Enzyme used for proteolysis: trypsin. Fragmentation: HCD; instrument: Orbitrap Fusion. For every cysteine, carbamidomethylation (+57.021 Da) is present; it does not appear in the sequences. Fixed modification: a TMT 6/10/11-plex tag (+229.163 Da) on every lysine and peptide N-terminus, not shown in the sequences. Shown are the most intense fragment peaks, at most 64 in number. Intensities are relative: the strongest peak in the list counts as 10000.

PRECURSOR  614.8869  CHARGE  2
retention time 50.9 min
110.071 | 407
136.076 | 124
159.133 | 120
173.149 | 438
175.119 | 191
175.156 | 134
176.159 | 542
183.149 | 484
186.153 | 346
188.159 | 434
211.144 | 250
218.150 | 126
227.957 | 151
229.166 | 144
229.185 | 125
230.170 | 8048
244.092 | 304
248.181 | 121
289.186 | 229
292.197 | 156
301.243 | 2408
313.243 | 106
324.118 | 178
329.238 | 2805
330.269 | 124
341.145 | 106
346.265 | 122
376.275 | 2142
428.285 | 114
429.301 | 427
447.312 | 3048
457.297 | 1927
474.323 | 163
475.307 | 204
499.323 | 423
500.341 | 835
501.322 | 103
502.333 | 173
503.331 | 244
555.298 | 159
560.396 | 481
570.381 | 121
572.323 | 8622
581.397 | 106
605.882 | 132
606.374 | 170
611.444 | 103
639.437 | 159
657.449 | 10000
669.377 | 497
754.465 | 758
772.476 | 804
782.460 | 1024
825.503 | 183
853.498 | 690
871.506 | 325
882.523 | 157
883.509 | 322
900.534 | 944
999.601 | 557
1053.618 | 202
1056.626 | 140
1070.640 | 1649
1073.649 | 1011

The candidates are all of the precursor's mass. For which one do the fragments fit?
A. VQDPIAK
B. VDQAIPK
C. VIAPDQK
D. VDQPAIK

VQDPIAK, listed as A.

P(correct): 0.99
Peaks accounted for:
  376.28 y1
  447.31 y2
  560.40 y3
  657.45 y4
  772.48 y5
  900.53 y6
  329.24 b1
  457.30 b2
  572.32 b3
  669.38 b4
  782.46 b5
  853.50 b6
  639.44 y4-H2O
  754.47 y5-H2O
  882.52 y6-H2O
  883.51 y6-NH3
  555.30 b3-NH3
  301.24 a1
  429.30 a2
  825.50 a6
  605.88 p-H2O^2
  606.37 p-NH3^2
  183.15 internal-PI-CO
  211.14 internal-PI
  244.09 internal-QD
  341.15 internal-QDP
  230.17 cleaved tag